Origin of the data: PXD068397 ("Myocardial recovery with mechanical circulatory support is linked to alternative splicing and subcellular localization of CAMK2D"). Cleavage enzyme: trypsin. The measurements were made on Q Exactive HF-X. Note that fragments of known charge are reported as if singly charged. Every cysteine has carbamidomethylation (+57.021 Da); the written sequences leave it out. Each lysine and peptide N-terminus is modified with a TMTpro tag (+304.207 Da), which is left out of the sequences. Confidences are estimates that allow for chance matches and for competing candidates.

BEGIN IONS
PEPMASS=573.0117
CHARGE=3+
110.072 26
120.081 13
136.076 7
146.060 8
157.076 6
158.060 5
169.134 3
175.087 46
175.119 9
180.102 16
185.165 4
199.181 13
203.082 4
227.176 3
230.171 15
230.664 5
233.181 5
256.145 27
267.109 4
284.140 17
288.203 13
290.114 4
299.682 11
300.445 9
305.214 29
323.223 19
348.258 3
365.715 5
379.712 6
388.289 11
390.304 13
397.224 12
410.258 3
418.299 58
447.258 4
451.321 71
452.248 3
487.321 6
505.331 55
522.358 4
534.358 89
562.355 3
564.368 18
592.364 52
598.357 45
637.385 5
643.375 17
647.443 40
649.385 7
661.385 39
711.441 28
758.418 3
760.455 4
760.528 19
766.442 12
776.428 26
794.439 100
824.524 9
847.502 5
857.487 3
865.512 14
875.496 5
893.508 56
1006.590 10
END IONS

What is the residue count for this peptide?
Residues: 9.

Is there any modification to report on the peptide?
Reportable modification: yes; oxidation on W4 and oxidation on M8.

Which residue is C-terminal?
Residue: lysine (K).

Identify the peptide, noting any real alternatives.
LSSW(+15.99)VLLM(+15.99)K
Conf.: fairly confident, 90%

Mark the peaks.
[(199.181, "LL-CO internal"), (227.176, "LL internal"), (290.114, "SW(+15.99) internal"), (299.682, "y2++"), (305.214, "cleaved tag"), (390.304, "a1"), (418.299, "b1"), (451.321, "y1"), (487.321, "b2-H2O"), (505.331, "b2"), (534.358, "y2-CH4SO"), (564.368, "a3"), (592.364, "b3"), (598.357, "y2"), (647.443, "y3-CH4SO"), (711.441, "y3"), (760.528, "y4-CH4SO"), (766.442, "a4"), (776.428, "b4-H2O"), (794.439, "b4"), (824.524, "y4"), (865.512, "a5"), (875.496, "b5-H2O"), (893.508, "b5"), (1006.590, "b6")]

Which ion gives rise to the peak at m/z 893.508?
The annotation at m/z 893.508 is b5, which stands for the first 5 residues (LSSWV), charge 1+.